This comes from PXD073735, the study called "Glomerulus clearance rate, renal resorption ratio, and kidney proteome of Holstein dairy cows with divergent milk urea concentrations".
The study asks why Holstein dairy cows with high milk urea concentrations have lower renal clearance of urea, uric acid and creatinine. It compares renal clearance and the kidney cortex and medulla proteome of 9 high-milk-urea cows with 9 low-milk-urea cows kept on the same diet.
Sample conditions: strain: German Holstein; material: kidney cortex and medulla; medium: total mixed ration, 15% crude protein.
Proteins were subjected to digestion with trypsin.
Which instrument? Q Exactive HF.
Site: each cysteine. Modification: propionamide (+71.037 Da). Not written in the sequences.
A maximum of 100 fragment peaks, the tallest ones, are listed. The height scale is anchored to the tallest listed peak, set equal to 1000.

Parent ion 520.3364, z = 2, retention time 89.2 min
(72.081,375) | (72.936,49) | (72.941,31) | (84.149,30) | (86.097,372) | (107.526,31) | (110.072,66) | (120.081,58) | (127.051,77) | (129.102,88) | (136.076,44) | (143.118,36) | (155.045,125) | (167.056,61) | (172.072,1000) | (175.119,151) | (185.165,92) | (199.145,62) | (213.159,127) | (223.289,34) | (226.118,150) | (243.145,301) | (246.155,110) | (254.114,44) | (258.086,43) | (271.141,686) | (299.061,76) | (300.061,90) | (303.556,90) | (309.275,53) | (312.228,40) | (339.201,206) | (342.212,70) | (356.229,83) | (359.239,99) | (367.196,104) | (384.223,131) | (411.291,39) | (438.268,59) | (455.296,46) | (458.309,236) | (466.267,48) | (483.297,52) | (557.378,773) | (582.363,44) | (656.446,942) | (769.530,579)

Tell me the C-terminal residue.
Arginine, symbol R.

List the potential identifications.
GNVLVVVLAR - very strong, 99%

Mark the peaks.
y1 (175.119), y2 (246.155), y3 (359.239), y4 (458.309), y5 (557.378), y6 (656.446), y7 (769.530), b2 (172.072), b3 (271.141), b4 (384.223), b5 (483.297), b6 (582.363), y3-NH3 (342.212), b2-NH3 (155.045), b3-NH3 (254.114), b4-NH3 (367.196), b5-NH3 (466.267), a3 (243.145), a4 (356.229), a5 (455.296), internal-VL-CO (185.165), internal-VV (199.145), internal-VL (213.159), internal-VLV (312.228), imm. V (72.081), imm. L/I (86.097)

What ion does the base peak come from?
m/z 172.072 is assigned as b2, that is, the first 2 residues (GN), charge 1+.

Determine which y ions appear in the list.
y1, y2, y3, y4, y5, y6 and y7.

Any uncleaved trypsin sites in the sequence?
The peptide contains none.

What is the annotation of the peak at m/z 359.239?
m/z: 359.239 | Ion: y3 | Description: the last 3 residues (LAR), charge 1+